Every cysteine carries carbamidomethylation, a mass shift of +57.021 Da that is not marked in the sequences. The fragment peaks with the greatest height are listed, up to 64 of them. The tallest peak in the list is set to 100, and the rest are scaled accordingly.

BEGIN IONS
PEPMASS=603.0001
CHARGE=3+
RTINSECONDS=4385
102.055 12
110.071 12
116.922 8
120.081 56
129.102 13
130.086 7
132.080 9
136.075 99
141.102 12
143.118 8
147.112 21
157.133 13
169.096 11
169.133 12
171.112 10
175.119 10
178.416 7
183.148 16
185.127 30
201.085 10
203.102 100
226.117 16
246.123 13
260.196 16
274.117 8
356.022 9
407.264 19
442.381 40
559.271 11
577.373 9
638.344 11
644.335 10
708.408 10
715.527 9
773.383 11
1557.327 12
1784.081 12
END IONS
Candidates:
1) IAEVPAGYAVQMGIFLK - 0.90
Modified residues: none; Molecular formula: C85H135N19O22S; Error: +1.9 ppm; Bonds covered: 7 of 16; Observed mass: 1805.978 Da; Order not shown by the fragments: I1-A2, E3-G7, Y8-Q11, G13-I14
Annotation: 102.055 [imm(E)], 120.081 [imm(F)], 129.102 [y1-H2O], 130.086 [y1-NH3], 136.075 [imm(Y)], 141.102 [internal PA-CO], 143.118 [internal AV-CO], 147.112 [y1], 157.133 [a2], 169.096 [internal PA], 171.112 [internal AV], 185.127 [b2], 201.085 [internal AE], 226.117 [internal PAG], 260.196 [y2], 407.264 [y3], 577.373 [y5], 638.344 [b7], 708.408 [y6]

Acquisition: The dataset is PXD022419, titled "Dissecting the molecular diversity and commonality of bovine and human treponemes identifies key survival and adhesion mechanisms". Experimental condition: material: cell pellet. Digested with trypsin. Recorded on Q Exactive.